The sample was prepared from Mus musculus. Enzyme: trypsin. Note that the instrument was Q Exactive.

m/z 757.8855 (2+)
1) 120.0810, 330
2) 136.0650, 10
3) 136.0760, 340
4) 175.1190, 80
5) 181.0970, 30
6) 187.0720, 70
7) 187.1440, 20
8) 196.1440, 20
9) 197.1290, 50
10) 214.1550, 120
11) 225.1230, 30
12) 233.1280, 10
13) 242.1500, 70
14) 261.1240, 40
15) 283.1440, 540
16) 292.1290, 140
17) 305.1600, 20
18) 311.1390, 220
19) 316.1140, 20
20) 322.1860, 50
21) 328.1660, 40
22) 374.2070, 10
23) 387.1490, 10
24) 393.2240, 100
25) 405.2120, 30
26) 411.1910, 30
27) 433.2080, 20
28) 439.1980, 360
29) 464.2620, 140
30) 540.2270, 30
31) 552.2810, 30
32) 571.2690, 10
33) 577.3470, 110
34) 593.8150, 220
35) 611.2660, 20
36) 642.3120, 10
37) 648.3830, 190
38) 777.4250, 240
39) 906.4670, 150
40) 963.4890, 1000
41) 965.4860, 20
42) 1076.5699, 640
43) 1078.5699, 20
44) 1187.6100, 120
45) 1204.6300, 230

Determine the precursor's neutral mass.
1513.756 Da, found by subtracting 1.00728 from the m/z and multiplying the difference by 2.

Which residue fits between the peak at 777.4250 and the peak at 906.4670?
Gap of 129.0420 observed, consistent with residue mass 129.0426 for glutamate (E).

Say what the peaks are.
y1 175.1190; y2 322.1860; y3 393.2240; y4 464.2620; y5 577.3470; y6 648.3830; y7 777.4250; y8 906.4670; y9 963.4890; y10 1076.5699; y11 1204.6300; b2 311.1390; b3 439.1980; b4 552.2810; y2-NH3 305.1600; y11-NH3 1187.6100; y11-H2O++ 593.8150; a2 283.1440; internal GE 187.0720; internal QL-CO 214.1550; internal QL 242.1500; internal YQ 292.1290; internal GEE 316.1140; internal GEEA 387.1490; internal YQL 405.2120; immonium F 120.0810; immonium Y 136.0760

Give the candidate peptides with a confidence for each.
1) FYQLGEEALAAFR (prob. 0.99)

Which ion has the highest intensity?
m/z 963.4890 is due to y9, that is, the last 9 residues (GEEALAAFR), charge 1+.

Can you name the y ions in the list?
y1, y2, y3, y4, y5, y6, y7, y8, y9, y10 and y11.

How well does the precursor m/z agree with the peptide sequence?
Calculated m/z: 757.8855; error: -0.1 ppm.